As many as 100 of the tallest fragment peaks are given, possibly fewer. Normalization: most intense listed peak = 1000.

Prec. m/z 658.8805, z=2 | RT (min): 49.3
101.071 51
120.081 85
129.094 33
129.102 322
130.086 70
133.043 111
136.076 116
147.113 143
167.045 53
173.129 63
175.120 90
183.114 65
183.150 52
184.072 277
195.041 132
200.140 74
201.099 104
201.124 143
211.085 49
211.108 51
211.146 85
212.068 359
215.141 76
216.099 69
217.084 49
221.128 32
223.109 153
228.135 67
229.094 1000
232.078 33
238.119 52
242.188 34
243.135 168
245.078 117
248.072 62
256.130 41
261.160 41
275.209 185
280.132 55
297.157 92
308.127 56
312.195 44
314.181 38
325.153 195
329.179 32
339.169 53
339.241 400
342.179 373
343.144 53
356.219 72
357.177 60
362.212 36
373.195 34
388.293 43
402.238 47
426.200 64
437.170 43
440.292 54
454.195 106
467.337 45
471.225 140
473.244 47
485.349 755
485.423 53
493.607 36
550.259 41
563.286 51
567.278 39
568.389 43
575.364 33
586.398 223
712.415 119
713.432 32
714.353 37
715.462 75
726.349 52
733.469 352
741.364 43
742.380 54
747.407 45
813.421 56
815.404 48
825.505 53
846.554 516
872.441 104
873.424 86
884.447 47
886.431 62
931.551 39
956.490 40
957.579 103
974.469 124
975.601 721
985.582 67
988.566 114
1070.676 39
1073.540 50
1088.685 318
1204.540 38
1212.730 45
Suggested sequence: NNLELFTPLKK
Estimated confidence: 99%
Elemental formula: C61H101N15O17
Precursor error: -2.7 ppm
Species: Zalophus californianus
Matched peaks:
120.081: Imm-F
129.102: y1-H2O
130.086: y1-NH3
147.113: y1
183.150: int(PL-CO)
200.140: int(NL-CO)
201.099: a2
211.085: b2-H2O
211.146: int(PL)
212.068: b2-NH3
215.141: int(LE-CO)
228.135: int(NL)
229.094: b2
242.188: int(LK)
243.135: int(LE)
261.160: int(LF)
275.209: y2
312.195: int(TPL)
314.181: a3
325.153: b3-NH3
339.241: int(PLK)
342.179: b3
356.219: int(LEL)
362.212: int(LFT)
388.293: y3
440.292: int(TPLK)
454.195: b4-NH3
467.337: y4-H2O
471.225: b4
485.349: y4
567.278: b5-NH3
568.389: y5-H2O
586.398: y5
714.353: b6-NH3
715.462: y6-H2O
733.469: y6
815.404: b7-NH3
846.554: y7
957.579: y8-H2O
975.601: y8
1070.676: y9-H2O
1088.685: y9

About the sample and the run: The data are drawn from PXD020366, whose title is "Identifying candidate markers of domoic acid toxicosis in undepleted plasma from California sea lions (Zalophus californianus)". The sample comes from Zalophus californianus. Plasma diluted, reduced (DTT), alkylated (chloroacetamide), LysC/trypsin digested, C18 spin-column cleanup; nanoLC C18 65 min gradient on Orbitrap Fusion Lumos, positive mode, data-dependent HCD, high-resolution MS1 and MS2, label-free MS1 quantification. Experimental condition: material: plasma, undepleted. Enzyme: trypsin. Analysis was carried out on Orbitrap Fusion Lumos.